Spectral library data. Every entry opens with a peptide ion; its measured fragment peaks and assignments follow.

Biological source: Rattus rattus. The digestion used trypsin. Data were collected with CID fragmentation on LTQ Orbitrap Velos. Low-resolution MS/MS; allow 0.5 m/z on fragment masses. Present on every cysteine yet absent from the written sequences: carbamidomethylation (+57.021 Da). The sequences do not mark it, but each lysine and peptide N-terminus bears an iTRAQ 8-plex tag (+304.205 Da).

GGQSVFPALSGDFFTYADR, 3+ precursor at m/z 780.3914
290.3	5	y2
361.2	11	y3
438.6	5	?
440.8	6	b6++
451.3	8	?
489.5	9	b7++
524.3	40	y4
525.3	17	y4 13C
541.3	11	?
545.8	4	?
547.4	5	b3
581.5	25	b9++
615.7	5	?
616.4	9	?
625.2	46	b10++ or y5
626.3	13	?
634.4	6	b4
676.1	7	?
688.4	8	?
689.5	7	?
715.5	9	b5-H2O
721.6	19	y13-H2O++
730.6	30	y13++
733.5	49	b5
734.5	17	b5 13C
754.4	9	y6-H2O
784.7	9	b13++
795.3	8	?
804.4	12	?
835.4	10	?
836.6	5	?
858.4	20	b14++
875.6	18	?
876.7	8	?
880.6	100	b6
881.5	32	b6 13C
899.5	6	b15-H2O++
900.2	9	?
908.7	33	b15++
919.6	11	?
920.6	8	?
936.6	6	?
937.6	5	?
981.4	25	?
982.3	11	?
990.5	10	b16++
1025.9	23	b17++
1034.5	11	y8
1035.6	7	y8 13C
1048.7	18	b8
1049.7	16	?
1073.7	8	?
1074.6	5	?
1083.3	10	b18++
1091.5	29	y9
1092.6	26	?
1160.6	9	?
1161.6	16	b9
1162.7	8	b9 13C
1178.5	16	y10
1179.6	13	y10 13C
1420.7	5	b12
1459.6	8	y13
1460.8	6	y13 13C
Assignment confidence: 99%

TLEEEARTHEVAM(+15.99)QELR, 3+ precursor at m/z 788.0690
288.3	37	y2
289.3	8	?
388.4	25	?
406.4	11	b1
519.4	9	b2
535.3	19	?
606.4	12	?
648.4	23	b3
675.3	17	y5-NH3
686.6	11	b9++
697.1	74	?
698.1	9	?
699.5	8	?
729.1	47	y12++
730.1	8	?
744.5	8	?
751.1	21	b10++
752.5	21	?
755.2	9	?
759.6	8	?
760.5	10	?
761.2	77	?
762.2	9	?
763.4	9	?
798.6	19	?
826.2	14	?
836.3	10	b12++
862.5	8	y7
890.7	12	?
906.6	51	b5
907.6	15	b5 13C
927.6	8	?
941.7	9	?
942.8	8	?
947.0	9	?
947.7	21	?
977.6	8	b6
978.9	13	?
979.8	12	?
988.8	9	?
992.0	8	?
997.8	100	?
998.7	17	?
1006.3	30	?
1007.1	9	?
1020.9	13	?
1029.0	10	?
1029.8	44	?
1030.6	16	?
1037.9	8	?
1038.7	17	?
1039.8	10	?
1040.8	14	?
1064.6	9	?
1072.9	9	?
1076.9	11	?
1077.9	15	?
1078.9	15	?
1079.9	8	?
1092.8	8	?
1100.8	8	?
1108.8	8	?
1109.8	8	?
1110.7	8	?
Assignment confidence: 99%

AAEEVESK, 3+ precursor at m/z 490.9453
158.2	5	?
175.2	5	?
201.2	6	?
219.2	8	?
229.1	10	?
246.2	11	?
269.8	12	y2++
288.8	7	?
305.3	9	?
316.2	9	?
317.3	7	?
325.2	13	?
329.3	6	?
334.4	8	y3++
345.3	5	?
353.3	21	b4++
361.3	6	?
373.3	5	?
374.6	12	?
375.3	7	?
376.3	18	b1
377.3	9	?
379.6	7	?
381.4	13	?
383.7	11	y4++
388.6	12	?
402.8	80	b5++
425.4	6	?
430.3	5	?
431.2	5	?
447.3	16	b2
448.4	7	?
450.5	5	?
451.4	64	y1
452.3	7	y1 13C
455.3	7	?
457.9	8	?
459.1	5	?
462.3	6	?
501.9	8	b7-H2O++
510.9	21	b7++
520.4	5	y2-H2O
537.3	7	?
538.3	80	y2
539.3	16	y2 13C
558.3	6	?
576.3	17	b3
584.0	16	?
626.1	7	?
627.1	10	?
631.3	11	?
649.4	25	y3-H2O
650.5	6	?
667.4	55	y3
668.5	10	y3 13C
675.4	5	?
704.5	7	?
705.4	100	b4
706.4	22	b4 13C
733.5	6	?
734.5	8	?
804.5	33	b5
805.5	11	b5 13C
933.5	12	b6
Assignment confidence: 99%